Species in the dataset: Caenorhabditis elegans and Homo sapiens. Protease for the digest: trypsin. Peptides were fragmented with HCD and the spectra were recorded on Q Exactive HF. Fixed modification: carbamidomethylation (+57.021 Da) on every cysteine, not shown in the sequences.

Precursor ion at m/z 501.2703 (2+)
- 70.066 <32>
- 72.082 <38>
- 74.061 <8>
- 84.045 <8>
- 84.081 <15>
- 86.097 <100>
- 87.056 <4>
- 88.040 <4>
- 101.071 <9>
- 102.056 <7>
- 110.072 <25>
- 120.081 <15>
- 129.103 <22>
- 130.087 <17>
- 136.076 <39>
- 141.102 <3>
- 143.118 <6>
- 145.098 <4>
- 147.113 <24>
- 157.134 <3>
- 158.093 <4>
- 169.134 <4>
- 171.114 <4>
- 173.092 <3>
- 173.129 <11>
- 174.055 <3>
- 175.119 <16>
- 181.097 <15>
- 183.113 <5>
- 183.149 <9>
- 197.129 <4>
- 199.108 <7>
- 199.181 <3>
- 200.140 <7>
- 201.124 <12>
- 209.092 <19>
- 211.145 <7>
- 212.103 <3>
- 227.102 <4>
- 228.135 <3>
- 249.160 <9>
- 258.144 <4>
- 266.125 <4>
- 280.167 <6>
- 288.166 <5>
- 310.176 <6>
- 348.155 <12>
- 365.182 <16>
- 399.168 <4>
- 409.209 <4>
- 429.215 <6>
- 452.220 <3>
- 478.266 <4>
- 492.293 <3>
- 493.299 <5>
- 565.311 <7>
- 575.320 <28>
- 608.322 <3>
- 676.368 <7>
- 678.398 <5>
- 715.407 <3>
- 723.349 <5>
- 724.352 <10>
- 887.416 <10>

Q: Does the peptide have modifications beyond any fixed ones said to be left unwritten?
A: Yes, modified as follows: dioxidation on W7.

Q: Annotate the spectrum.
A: 147.113 (y1) | 365.182 (y2) | 478.266 (y3) | 575.320 (y4) | 288.166 (y4 2+) | 676.368 (y5) | 227.102 (b2) | 129.103 (y1-H2O) | 130.087 (y1-NH3) | 348.155 (y2-NH3) | 209.092 (b2-H2O) | 409.209 (b4-H2O) | 102.056 (a1) | 199.108 (a2) | 169.134 (internal PV-CO) | 173.129 (internal VT-CO) | 183.113 (internal VT-H2O) | 183.149 (internal PI-CO) | 197.129 (internal PV) | 201.124 (internal VT) | 211.145 (internal PI) | 429.215 (internal PIW(diox)) | 70.066 (immonium P) | 72.082 (immonium V) | 74.061 (immonium T) | 84.045 (immonium E-H2O) | 84.081 (immonium K-NH3) | 86.097 (immonium L/I)

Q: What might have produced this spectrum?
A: EPVTPIW(diox)K, probability 90%